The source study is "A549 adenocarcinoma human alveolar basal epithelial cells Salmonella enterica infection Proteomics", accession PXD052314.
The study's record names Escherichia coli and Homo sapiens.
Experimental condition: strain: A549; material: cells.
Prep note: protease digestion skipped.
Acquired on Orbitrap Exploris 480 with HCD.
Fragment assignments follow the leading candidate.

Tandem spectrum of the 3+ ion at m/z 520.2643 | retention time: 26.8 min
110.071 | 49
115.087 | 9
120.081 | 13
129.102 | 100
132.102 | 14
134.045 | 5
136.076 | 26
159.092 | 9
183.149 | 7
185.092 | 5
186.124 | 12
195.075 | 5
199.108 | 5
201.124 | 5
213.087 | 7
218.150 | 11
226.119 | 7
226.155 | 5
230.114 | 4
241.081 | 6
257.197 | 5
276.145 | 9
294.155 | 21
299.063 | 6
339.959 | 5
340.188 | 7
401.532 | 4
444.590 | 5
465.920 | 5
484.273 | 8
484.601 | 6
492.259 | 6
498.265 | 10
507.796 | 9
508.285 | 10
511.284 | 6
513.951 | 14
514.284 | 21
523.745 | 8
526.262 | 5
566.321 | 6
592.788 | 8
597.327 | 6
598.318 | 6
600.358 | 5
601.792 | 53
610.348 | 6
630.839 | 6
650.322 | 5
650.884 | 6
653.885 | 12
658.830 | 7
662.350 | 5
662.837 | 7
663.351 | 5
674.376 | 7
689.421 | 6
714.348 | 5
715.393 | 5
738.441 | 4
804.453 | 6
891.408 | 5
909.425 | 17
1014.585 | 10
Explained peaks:
129.102 a2
601.792 b11++
110.071 immonium H
294.155 b3
132.102 y1
276.145 b3-H2O
592.788 b11-H2O++
340.188 y3-NH3
714.348 b13++
650.322 b12++
Assignment: GVHPKQAHTMDPQL
Estimated confidence: good
Other possibilities: -
PTMs: none
Theoretical neutral mass: 1557.7722 Da
Precursor mass error: -0.7 ppm
Share of listed intensity explained: 40%
Backbone bonds with an ion: 4 of 13
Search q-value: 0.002
Taxon: Homo sapiens
Measured neutral mass: 1557.771 Da
Residues the ladder does not order: G1-H3, P4-D11